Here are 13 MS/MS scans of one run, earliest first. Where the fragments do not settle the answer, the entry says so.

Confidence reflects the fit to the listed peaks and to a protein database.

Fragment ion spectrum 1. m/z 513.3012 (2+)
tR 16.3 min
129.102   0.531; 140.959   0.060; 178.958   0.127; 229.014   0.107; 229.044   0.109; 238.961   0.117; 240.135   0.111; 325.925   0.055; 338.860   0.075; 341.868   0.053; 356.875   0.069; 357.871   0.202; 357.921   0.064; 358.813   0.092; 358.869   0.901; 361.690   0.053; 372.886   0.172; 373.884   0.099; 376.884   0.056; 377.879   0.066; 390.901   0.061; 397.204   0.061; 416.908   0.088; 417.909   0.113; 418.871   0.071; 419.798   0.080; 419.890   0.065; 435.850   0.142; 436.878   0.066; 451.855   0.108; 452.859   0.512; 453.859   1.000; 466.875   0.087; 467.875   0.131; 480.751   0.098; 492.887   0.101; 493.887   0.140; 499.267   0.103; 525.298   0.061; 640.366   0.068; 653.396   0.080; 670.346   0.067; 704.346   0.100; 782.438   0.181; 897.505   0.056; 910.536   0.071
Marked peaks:
  640.366 y6
  897.505 y8 +KE
  653.396 b6
  782.438 b7 +E
  910.536 b8 +K
  525.298 y5-H2O
Best hit: KKEPAVEKP (highly likely, 90%)
PTMs: none
Precursor mass error: -3.7 ppm
Explained intensity: 8%
Neutral mass: 1024.588 Da
Residues whose order the peaks leave open: K2-E3, P4-V6

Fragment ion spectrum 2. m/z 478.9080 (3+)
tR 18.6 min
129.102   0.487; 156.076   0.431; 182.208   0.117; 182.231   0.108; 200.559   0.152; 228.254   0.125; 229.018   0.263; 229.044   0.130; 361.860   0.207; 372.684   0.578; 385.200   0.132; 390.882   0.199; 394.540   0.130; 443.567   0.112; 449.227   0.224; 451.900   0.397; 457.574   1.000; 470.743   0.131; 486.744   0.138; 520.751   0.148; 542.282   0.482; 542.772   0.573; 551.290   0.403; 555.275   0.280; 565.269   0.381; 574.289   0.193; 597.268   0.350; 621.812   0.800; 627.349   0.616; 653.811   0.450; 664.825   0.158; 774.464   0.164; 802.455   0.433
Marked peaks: no ion series assigned
Best hit: no reliable match
Neutral mass: 1433.702 Da

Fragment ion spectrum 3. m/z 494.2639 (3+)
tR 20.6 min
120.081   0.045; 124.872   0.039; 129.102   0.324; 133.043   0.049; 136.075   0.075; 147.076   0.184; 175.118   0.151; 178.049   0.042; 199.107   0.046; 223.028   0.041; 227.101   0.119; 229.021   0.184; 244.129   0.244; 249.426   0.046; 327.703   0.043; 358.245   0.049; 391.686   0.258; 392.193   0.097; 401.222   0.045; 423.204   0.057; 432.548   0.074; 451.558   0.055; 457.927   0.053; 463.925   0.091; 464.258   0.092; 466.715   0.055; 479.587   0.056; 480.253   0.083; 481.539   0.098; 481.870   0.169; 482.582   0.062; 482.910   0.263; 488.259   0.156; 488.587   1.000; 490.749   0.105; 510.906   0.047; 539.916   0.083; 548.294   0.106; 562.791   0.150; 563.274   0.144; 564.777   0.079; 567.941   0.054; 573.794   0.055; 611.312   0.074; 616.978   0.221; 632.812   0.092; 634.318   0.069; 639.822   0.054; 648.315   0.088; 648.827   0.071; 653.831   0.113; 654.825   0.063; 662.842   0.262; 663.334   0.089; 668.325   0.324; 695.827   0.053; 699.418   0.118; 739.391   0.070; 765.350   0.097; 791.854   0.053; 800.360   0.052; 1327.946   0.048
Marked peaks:
  175.118 y1 +R
  391.686 y6++
  563.274 y9++ +LTE
  699.418 b6
  653.831 b11++
  548.294 y4-NH3
  765.350 y6-NH3
  632.812 y10-NH3++
  668.325 y11-NH3++
  739.391 b7-NH3
  488.259 p-H2O+++
  488.587 p-NH3+++
  120.081 Imm-F
  133.043 Imm-C(cam)
Best hit: KARLTEGC(+57.02)SFRR (more likely than not, 80%)
Neutral mass: 1479.770 Da

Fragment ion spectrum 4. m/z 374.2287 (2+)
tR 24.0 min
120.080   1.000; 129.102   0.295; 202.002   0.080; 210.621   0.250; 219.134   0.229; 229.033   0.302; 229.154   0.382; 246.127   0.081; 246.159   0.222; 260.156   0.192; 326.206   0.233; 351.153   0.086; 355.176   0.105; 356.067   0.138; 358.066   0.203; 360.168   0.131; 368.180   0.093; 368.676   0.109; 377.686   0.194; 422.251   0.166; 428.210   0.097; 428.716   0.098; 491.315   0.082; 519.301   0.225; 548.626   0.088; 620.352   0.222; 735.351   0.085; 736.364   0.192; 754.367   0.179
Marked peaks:
  229.154 y2 +PL
  326.206 y3 +P
  422.251 b4
  519.301 b5 +P
  260.156 b5++
Best hit: KHGVPPL (less likely, 20%); alternatively RPAPPPI (less likely, 5%)
Another sequence also explains some of the peaks.
Neutral mass: 746.443 Da

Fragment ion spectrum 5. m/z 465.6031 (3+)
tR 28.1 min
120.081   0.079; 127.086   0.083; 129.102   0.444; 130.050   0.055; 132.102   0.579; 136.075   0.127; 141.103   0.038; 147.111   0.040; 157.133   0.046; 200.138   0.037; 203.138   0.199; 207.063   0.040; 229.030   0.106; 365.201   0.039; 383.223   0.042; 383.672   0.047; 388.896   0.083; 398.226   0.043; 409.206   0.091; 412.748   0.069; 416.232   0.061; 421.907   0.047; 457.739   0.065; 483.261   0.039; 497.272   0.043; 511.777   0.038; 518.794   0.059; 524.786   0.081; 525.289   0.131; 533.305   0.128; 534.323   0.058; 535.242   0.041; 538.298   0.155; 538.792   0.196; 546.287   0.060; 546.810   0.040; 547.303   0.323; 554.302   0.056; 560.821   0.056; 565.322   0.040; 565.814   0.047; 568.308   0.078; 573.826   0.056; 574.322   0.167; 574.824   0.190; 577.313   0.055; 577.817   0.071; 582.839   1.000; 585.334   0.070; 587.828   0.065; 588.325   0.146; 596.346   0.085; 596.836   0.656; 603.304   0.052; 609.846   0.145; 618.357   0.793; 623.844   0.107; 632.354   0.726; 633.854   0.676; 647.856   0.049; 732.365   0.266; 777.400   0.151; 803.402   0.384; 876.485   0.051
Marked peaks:
  132.102 y1 +L
  203.138 y2 +A
  633.854 y12++
  200.138 b2 +KA
  547.303 b10++
  596.836 b11++ +V
  632.354 b12++ +A
  525.289 y10-H2O++
  538.298 b10-H2O++
  538.792 b10-NH3++
  587.828 b11-H2O++
  588.325 b11-NH3++
  623.844 b12-NH3++
Best hit: KAKHVETGEIVAL (highly likely, 90%); alternatively KPHRYRPGTVAL (less likely, 5%)
Another sequence also explains some of the peaks.
PTMs: none
Precursor mass error: -3.9 ppm
Explained intensity: 40%
Neutral mass: 1393.787 Da
Residues whose order the peaks leave open: K3-I10

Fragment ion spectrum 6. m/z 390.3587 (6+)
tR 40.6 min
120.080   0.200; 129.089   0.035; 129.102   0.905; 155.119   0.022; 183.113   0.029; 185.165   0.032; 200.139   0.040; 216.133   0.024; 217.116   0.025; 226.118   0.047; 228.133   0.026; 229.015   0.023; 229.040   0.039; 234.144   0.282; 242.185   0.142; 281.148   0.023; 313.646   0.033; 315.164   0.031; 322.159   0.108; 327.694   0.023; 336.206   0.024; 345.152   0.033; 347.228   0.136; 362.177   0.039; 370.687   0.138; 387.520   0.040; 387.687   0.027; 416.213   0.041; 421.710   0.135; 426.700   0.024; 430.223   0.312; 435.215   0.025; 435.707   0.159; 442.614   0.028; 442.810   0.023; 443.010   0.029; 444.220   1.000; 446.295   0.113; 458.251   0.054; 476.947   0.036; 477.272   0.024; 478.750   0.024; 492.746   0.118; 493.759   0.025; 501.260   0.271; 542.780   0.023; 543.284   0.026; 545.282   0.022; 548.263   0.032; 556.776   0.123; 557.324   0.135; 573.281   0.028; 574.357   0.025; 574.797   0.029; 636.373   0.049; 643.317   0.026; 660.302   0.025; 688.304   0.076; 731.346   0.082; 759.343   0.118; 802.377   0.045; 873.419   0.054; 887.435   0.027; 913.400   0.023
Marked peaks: no ion series assigned
Best hit: unidentified
Neutral mass: 2336.109 Da
Part of the spectrum fits: KADDGRPFPQVIKS (4+), giving b2 200.139, y2 234.144, b3 315.164, y3 347.228, y4 446.295, y5 574.357, b6 643.317, b8 887.435

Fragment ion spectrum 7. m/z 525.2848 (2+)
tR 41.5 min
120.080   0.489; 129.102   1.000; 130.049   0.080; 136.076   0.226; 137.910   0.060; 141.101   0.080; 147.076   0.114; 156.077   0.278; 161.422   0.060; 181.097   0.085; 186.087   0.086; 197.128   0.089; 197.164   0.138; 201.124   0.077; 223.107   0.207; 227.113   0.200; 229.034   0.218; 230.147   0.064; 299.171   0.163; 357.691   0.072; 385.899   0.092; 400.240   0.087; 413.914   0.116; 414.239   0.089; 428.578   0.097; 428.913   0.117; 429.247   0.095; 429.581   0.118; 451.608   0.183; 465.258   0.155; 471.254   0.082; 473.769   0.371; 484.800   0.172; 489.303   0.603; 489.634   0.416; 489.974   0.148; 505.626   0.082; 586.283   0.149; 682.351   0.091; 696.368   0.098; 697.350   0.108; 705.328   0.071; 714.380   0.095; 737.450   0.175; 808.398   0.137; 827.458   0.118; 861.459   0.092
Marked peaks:
  223.107 y2 +FG
  471.254 b4
  714.380 b6 +KD
  357.691 b6++
  827.458 b7 +L
  696.368 b6-H2O
  697.350 b6-NH3
  120.080 Imm-F
Best hit: KLDNKDLFG (highly likely, 85%)
PTMs: none
Precursor mass error: -0.3 ppm
Explained intensity: 16%
Neutral mass: 1048.555 Da
Residues whose order the peaks leave open: K1-N4, K5-D6, F8-G9

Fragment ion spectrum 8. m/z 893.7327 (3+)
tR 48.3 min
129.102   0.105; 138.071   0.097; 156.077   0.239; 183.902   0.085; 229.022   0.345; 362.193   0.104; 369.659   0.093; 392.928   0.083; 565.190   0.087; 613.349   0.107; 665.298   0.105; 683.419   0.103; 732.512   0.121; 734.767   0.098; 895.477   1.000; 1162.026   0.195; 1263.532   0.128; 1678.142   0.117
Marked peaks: no ion series assigned
Best hit: no peptide assigned
Neutral mass: 2678.176 Da

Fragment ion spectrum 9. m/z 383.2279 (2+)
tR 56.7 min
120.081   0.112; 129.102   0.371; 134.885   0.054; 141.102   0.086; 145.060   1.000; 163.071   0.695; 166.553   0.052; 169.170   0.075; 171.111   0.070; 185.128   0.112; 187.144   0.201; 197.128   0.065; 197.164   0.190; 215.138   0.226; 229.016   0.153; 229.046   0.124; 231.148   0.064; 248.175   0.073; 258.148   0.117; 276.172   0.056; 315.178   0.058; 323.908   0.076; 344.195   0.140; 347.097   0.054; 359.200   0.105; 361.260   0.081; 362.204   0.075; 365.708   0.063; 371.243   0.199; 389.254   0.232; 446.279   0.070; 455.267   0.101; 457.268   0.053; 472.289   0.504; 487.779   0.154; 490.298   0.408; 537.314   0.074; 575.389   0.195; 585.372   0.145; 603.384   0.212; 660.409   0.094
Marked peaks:
  163.071 y2 +GS
  276.172 b2 +KF
  389.254 b3 +L
  490.298 b4 +T
  603.384 b5 +L
  660.409 b6 +G
  145.060 y2-H2O
  258.148 y3-H2O
  371.243 b3-H2O
  472.289 b4-H2O
  585.372 b5-H2O
  248.175 a2
  361.260 a3
  575.389 a5
  171.111 int. LG
  187.144 int. LT-CO
  197.128 int. LT-H2O
  215.138 int. LT
  344.195 int. FLT-H2O
  362.204 int. FLT
  120.081 Imm-F
Best hit: KFLTLGS (highly likely, 85%)
PTMs: none
Precursor mass error: -2.6 ppm
Explained intensity: 70%
Neutral mass: 764.441 Da
Residues whose order the peaks leave open: K1-F2

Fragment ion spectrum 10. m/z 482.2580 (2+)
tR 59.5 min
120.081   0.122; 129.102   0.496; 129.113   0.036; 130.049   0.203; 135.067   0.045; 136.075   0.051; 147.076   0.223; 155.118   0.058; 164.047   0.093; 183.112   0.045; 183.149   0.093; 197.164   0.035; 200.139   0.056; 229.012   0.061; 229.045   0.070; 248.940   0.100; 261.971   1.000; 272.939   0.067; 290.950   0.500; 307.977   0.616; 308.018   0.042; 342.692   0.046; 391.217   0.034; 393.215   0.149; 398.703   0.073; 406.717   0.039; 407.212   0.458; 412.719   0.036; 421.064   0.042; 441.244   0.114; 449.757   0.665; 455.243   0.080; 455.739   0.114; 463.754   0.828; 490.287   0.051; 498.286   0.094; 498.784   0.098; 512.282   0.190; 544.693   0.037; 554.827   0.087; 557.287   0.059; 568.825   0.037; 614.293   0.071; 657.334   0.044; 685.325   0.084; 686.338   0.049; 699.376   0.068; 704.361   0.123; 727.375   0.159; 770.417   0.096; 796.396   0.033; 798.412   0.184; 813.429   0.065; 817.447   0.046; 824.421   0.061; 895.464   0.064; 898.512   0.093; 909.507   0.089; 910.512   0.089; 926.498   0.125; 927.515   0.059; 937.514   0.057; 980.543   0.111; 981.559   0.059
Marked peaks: no ion series assigned
Best hit: none found
Neutral mass: 962.501 Da

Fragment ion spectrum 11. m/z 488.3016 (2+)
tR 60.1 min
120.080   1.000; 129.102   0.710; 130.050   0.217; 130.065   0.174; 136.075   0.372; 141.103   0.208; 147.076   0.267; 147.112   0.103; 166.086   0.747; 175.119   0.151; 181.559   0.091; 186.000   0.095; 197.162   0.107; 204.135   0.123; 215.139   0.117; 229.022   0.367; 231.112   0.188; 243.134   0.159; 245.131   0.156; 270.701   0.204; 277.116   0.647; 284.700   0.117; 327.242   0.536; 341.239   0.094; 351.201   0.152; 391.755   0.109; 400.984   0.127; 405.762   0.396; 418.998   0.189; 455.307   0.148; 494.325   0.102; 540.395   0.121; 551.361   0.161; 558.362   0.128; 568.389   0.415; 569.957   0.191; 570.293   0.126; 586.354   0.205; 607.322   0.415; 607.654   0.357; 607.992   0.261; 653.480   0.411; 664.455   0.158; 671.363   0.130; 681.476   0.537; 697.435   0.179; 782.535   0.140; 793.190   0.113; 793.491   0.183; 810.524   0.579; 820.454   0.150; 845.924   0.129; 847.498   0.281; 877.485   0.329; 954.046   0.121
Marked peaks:
  166.086 y1 +F
  847.498 y7
  455.307 b4
  568.389 b5 +I
  284.700 b5++
  681.476 b6 +I
  341.239 b6++
  810.524 b7 +E
  405.762 b7++
  277.116 y2-H2O
  551.361 b5-NH3
  664.455 b6-NH3
  793.491 b7-NH3
  540.395 a5
  653.480 a6
  120.080 Imm-F
Best hit: KGRLIIEF (more likely than not, 75%)
Neutral mass: 974.589 Da

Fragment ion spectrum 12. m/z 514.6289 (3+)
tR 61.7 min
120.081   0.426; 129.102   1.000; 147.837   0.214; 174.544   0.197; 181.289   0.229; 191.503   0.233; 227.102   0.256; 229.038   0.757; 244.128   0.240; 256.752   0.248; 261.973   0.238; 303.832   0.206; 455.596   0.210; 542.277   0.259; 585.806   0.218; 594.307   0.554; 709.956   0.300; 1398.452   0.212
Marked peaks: no ion series assigned
Best hit: no peptide assigned
Neutral mass: 1540.865 Da

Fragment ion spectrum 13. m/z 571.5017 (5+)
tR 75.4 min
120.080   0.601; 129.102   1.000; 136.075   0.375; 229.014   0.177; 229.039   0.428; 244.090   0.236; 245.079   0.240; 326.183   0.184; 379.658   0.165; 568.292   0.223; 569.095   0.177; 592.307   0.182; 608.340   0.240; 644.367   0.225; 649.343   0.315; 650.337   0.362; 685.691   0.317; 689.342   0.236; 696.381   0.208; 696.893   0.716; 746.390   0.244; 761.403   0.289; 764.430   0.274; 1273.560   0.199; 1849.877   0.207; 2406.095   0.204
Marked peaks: no ion series assigned
Best hit: no reliable match
Neutral mass: 2852.472 Da

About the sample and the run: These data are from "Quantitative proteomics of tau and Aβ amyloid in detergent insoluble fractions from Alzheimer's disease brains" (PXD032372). organism=Homo sapiens. Experimental condition: material: frontal cortex; clinical group: Alzheimer's disease. enzyme=Lys-N. Instrument: Orbitrap Eclipse, HCD.